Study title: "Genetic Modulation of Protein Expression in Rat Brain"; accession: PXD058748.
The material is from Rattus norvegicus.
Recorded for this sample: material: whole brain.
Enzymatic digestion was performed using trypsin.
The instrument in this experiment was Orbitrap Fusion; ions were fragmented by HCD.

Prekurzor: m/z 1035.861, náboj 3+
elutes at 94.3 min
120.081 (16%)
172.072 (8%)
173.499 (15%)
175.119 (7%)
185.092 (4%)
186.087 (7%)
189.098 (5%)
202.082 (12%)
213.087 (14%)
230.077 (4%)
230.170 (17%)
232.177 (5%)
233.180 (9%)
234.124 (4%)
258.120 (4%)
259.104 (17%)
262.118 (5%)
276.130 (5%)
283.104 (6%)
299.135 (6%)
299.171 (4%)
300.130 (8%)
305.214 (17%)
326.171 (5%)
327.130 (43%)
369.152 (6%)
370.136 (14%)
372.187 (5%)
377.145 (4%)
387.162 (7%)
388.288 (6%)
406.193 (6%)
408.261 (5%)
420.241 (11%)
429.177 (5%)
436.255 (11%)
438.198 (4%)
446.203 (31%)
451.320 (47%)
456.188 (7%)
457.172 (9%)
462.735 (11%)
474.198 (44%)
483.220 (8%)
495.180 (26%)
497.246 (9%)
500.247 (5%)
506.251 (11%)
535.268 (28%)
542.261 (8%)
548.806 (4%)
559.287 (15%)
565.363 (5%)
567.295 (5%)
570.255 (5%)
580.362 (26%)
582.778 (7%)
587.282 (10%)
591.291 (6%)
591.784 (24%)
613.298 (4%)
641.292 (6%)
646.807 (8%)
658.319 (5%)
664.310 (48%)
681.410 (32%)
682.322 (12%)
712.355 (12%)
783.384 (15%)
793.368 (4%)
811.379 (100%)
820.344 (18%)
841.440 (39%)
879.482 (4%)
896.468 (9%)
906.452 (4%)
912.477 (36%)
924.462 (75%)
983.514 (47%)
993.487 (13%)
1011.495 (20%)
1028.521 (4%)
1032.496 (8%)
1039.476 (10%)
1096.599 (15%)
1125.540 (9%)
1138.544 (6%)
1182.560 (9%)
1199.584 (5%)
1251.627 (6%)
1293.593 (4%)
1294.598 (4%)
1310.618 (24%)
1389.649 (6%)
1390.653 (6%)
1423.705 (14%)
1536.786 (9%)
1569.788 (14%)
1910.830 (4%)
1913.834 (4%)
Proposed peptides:
1. [+304.2071]-DDEFLSNGQLLPDNFIAAC[+57.0215]TEK[+304.2071] (prob. 99%)
Modifications: a TMTpro tag on the N-terminus, carbamidomethylation on C19 and a TMTpro tag on K22
Calculated mass: 3104.5622 Da
Intensity explained: 67%
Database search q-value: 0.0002
Source protein: S-formylglutathione hydrolase (Esd, B0BNE5)
Protein positions: 225-246
Marked peaks: 120.081 is imm F, 172.072 is int. NG, 185.092 is int. PD-CO, 186.087 is int. GQ, 202.082 is int. SN, 213.087 is int. PD, 230.077 is int. DN, 234.124 is int. NF-CO, 259.104 is int. SNG, 262.118 is int. NF, 299.171 is int. GQL, 300.130 is int. NGQ, 305.214 is cleaved tag, 326.171 is int. LPD, 327.130 is int. PDN, 372.187 is int. LSNG, 377.145 is int. DNF, 387.162 is int. SNGQ, 420.241 is b1, 451.320 is y1, 474.198 is int. PDNF, 535.268 is b2, 548.806 is y7(2+), 580.362 is y2, 587.282 is int. PDNFI, 658.319 is int. PDNFIA, 664.310 is b3, 681.410 is y3, 783.384 is a4, 793.368 is b4-H2O, 811.379 is b4, 841.440 is y4, 896.468 is a5, 906.452 is b5-H2O, 912.477 is y5, 924.462 is b5, 983.514 is y6, 993.487 is b6-H2O, 1011.495 is b6, 1096.599 is y7, 1125.540 is b7, 1182.560 is b8, 1293.593 is b9-NH3, 1294.598 is b9-NH3 isotope, 1310.618 is b9, 1423.705 is b10, 1536.786 is b11, 1569.788 is y11